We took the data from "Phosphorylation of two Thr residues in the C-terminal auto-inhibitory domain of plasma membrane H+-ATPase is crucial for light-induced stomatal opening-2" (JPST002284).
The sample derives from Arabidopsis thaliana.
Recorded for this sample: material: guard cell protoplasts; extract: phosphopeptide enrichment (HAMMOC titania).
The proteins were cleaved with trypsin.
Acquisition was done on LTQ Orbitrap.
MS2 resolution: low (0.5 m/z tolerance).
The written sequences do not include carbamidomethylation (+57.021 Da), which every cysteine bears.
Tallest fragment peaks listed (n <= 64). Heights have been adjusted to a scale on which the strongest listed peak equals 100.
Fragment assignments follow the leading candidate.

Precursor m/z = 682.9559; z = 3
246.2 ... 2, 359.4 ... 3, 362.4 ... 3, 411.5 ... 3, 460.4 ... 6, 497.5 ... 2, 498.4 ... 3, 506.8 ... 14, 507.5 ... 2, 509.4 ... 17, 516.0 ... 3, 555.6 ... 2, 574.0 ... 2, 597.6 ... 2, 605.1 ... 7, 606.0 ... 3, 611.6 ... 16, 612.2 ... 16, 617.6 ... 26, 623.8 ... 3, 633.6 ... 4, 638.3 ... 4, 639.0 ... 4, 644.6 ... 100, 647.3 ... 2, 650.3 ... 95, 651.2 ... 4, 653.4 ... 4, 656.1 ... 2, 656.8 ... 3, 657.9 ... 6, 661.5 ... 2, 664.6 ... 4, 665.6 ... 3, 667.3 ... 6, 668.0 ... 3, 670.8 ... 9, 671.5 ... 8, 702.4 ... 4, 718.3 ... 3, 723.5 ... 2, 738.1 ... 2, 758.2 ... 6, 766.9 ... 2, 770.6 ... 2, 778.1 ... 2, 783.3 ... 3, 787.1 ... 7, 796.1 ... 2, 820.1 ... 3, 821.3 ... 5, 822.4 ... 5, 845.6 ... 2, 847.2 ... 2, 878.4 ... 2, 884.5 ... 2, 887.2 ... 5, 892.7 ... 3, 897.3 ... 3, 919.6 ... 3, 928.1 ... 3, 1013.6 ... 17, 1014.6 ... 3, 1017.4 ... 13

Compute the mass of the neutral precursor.
Taking the proton mass 1.00728 off the m/z and then multiplying by 3 gives 2045.846 Da.

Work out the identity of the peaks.
644.6 (b5), 650.3 (p-H3PO4(3+)), 509.4 (y9(2+)), 506.8 (b8-H2O(2+)), 1017.4 (y9), 821.3 (y7), 702.4 (y12(2+)), 653.4 (y12-H3PO4(2+)), 783.3 (b6-NH3), 359.4 (y3), 766.9 (y13(2+)), 796.1 (b14-H3PO4(2+)), 246.2 (y2)

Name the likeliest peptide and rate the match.
#1 QQEEERTEPVGS(ph)S(ph)ALAR, very strong

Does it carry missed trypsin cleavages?
Missed cleavage count: 1; located after R6.